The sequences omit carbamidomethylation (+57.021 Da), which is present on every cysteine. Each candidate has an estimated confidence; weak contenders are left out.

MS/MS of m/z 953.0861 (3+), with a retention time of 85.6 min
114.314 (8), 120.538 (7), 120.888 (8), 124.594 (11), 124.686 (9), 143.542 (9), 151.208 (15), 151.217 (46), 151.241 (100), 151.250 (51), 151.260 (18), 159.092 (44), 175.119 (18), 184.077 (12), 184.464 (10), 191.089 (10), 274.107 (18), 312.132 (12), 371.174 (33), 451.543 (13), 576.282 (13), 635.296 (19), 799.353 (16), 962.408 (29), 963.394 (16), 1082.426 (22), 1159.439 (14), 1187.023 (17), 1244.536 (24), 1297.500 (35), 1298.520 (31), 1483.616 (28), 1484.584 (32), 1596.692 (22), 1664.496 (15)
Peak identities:
175.119 y1 +R
635.296 y5
1082.426 y9
1297.500 y11 +SQ
1483.616 y12 +W
1596.692 y13 +L
371.174 b3 +CPI
962.408 b9
1244.536 b11-NH3
159.092 imm(W)
Hits:
1. CPIDGGFSQWLLWSQCTADCKGDR [very likely]
Modified residues: only the fixed ones
Share of listed intensity explained: 35%
Bond coverage: 8 of 23
Precursor neutral mass: 2856.236 Da

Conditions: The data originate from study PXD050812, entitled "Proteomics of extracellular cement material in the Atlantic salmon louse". Derived from Lepeophtheirus salmonis. Sample details: material: cement (egg string material); time: adult female; extract: SDS-PAGE gel band at 100 kDa. The enzyme used for digestion was trypsin. Spectra were acquired by HCD fragmentation; the instrument was Orbitrap Eclipse.